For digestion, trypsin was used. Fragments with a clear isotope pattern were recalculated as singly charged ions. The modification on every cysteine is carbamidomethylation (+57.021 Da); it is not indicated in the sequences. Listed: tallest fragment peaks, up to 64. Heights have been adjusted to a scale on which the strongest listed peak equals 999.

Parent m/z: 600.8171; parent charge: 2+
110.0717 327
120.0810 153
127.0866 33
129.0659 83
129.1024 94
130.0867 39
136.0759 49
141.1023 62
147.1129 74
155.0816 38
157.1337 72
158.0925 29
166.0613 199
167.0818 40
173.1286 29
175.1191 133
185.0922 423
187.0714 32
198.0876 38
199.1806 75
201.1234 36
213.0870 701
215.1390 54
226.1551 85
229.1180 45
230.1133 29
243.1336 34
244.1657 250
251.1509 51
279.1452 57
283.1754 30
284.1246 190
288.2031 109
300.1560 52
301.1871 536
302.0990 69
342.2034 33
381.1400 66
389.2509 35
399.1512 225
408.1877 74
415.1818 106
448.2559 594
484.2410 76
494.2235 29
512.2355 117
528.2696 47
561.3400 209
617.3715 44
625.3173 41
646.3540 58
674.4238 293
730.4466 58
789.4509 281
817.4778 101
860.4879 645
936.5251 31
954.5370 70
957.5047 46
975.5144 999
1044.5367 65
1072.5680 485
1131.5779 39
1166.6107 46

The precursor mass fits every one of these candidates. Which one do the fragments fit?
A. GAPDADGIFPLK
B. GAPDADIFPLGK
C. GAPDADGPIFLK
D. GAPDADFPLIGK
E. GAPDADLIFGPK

The answer is GAPDADLIFGPK, option E.

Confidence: 99%
Identified fragments: 120.0810 immonium F, 127.0866 int GP-CO, 129.0659 b2, 129.1024 y1-H2O, 130.0867 y1-NH3, 147.1129 y1, 155.0816 int GP, 185.0922 int PD-CO, 187.0714 int DA, 201.1234 int DL-CO, 213.0870 int PD, 226.1551 y2-H2O, 229.1180 int DL, 244.1657 y2, 283.1754 y3-H2O, 284.1246 int APD, 300.1560 int ADL, 301.1871 y3, 302.0990 int DAD, 342.2034 int DLI, 399.1512 int PDAD, 415.1818 int DADL, 448.2559 y4, 512.2355 int PDADL, 528.2696 y10-NH3(2+), 561.3400 y5, 625.3173 int PDADLI, 674.4238 y6, 789.4509 y7, 860.4879 y8, 957.5047 y9-H2O, 975.5144 y9, 1072.5680 y10